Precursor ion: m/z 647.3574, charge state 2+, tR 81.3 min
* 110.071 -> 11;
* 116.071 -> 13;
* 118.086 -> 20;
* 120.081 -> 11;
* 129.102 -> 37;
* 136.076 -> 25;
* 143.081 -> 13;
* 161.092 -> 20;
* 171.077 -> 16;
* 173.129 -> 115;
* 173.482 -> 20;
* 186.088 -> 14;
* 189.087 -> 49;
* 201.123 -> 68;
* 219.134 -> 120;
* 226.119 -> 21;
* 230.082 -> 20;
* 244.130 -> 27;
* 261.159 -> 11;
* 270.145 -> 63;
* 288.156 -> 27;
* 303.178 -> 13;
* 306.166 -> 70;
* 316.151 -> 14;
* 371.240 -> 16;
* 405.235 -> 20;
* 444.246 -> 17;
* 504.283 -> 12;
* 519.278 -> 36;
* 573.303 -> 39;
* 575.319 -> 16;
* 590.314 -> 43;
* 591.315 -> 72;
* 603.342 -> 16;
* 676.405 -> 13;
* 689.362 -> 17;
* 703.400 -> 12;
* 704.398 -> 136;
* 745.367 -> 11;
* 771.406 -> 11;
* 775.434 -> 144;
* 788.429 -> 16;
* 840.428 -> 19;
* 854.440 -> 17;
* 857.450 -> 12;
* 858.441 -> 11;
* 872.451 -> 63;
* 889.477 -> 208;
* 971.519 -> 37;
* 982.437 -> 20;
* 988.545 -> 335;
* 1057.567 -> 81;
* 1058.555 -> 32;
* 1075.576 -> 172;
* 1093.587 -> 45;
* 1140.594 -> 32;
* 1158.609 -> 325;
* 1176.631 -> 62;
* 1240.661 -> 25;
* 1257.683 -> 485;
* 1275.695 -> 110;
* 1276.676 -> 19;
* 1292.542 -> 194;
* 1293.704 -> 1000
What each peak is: 118.09 (y1+ +V) | 219.13 (y2+ +T) | 306.17 (y3+ +S) | 405.24 (y4+ +V) | 519.28 (y5+ +N) | 590.31 (y6+ +A) | 703.40 (y7+ +L) | 1093.59 (y10+ +DKF) | 201.12 (b2+ +SL) | 316.15 (b3+ +D) | 444.25 (b4+ +K) | 591.32 (b5+ +F) | 704.40 (b6+ +L) | 775.43 (b7+ +A) | 889.48 (b8+ +N) | 988.55 (b9+ +V) | 1075.58 (b10+ +S) | 1176.63 (b11+ +T) | 573.30 (b5-H2O+) | 872.45 (b8-NH3+) | 971.52 (b9-NH3+) | 1057.57 (b10-H2O+) | 1058.56 (b10-NH3+) | 1158.61 (b11-H2O+) | 173.13 (a2+) | 288.16 (a3+) | 676.41 (a6+) | 1293.70 (precursor+) | 161.09 (internal ST-CO) | 171.08 (internal ST-H2O) | 186.09 (internal AN) | 189.09 (internal ST) | 244.13 (internal DK) | 261.16 (internal FL) | 504.28 (internal LDKF) | 120.08 (immonium F)
First choice: SLDKFLANVSTV, probability 99%
Modifications: none
Formula: C58H96N14O19
Precursor mass error: +2.0 ppm
Explained intensity: 73%
Backbone bonds with an ion: 10 of 11
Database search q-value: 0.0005
Protein's organism: Bos taurus
Precursor neutral mass: 1292.700 Da
Order taken from the database: S1-L2

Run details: The sample was sourced from Homo sapiens. A protease was not used on the sample before the peptides were measured. The experiment used Orbitrap Fusion as its mass spectrometer.